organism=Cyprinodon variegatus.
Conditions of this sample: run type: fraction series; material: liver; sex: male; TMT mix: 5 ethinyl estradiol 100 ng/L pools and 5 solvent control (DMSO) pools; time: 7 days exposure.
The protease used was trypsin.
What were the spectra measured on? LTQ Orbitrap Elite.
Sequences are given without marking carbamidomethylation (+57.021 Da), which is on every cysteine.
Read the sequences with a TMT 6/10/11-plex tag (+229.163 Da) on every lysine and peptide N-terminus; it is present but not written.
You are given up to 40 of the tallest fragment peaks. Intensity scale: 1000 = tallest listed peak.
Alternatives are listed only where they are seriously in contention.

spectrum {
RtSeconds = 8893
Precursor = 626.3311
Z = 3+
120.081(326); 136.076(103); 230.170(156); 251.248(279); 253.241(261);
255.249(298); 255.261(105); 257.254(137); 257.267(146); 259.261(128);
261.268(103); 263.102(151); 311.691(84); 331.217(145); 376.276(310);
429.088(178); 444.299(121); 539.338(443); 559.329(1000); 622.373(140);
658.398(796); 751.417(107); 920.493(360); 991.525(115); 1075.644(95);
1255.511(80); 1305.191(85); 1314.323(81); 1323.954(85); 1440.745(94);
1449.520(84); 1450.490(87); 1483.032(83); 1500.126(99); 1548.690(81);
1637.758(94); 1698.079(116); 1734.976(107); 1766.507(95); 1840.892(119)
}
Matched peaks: 376.276: y1 +K | 539.338: y2 +Y | 331.217: b1 +T | 444.299: b2 +L | 559.329: b3 +D | 658.398: b4 +V | 920.493: b6 +FD | 991.525: b7 +A | 622.373: y3-CH4SO | 751.417: y4-CH4SO | 263.102: int FD | 120.081: immonium F | 136.076: immonium Y | 230.170: cleaved tag
Candidate sequences:
#1 TLDVFDAAEM(+15.99)YK, 0.99
Mods: oxidation on M10; Theoretical neutral mass: 1875.9694 Da; Cleavages seen: 8 of 11; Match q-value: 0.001; From protein: aconitate hydratase (A0A3Q2DEW0); Position in protein: 716-727; Taxon: Cyprinodon variegatus; Residues the ladder does not order: F5-D6, A8-M10